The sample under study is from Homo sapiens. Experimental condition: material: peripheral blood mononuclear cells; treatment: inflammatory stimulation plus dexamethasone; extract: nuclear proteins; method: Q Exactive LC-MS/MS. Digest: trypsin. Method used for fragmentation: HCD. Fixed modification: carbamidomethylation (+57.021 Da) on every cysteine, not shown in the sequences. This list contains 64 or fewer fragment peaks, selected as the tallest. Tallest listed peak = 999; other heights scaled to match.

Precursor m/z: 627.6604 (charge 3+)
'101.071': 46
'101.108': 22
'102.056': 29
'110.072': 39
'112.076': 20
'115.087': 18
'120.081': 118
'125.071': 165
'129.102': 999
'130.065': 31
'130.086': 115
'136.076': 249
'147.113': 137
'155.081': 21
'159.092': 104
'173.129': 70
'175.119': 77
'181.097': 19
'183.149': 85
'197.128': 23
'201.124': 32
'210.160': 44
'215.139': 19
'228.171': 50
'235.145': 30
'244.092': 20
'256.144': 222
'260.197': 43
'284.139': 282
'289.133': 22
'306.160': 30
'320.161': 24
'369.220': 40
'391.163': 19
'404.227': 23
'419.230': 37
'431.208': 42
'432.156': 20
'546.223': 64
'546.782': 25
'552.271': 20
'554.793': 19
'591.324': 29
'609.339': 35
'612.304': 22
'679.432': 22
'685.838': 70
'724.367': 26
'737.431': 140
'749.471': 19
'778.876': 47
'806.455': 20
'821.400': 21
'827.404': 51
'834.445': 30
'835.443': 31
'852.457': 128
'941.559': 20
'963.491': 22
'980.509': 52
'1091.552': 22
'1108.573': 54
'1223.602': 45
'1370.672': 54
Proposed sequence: KVPWFDQQN[+0.9840]GRTYLK
Est. probability: 99%
PTMs: deamidation on N9
Monoisotopic mass: 1879.9581 Da
Precursor mass error: +0.7 ppm
Intensity explained: 63%
Bond coverage: 10 of 14
Matched peaks:
147.113: y1
260.197: y2
737.431: y6
369.220: y6²⁺
852.457: y7
980.509: y8
1108.573: y9
554.793: y9²⁺
1223.602: y10
612.304: y10²⁺
1370.672: y11
685.838: y11²⁺
778.876: y12²⁺
827.404: y13²⁺
228.171: b2
129.102: y1-H2O
130.086: y1-NH3
834.445: y7-H2O
963.491: y8-NH3
1091.552: y9-NH3
210.160: b2-H2O
101.108: a1
391.163: internal FDQ
431.208: internal PWF
101.071: imm(Q)
120.081: imm(F)
136.076: imm(Y)
159.092: imm(W)
835.443: y7-H2O+i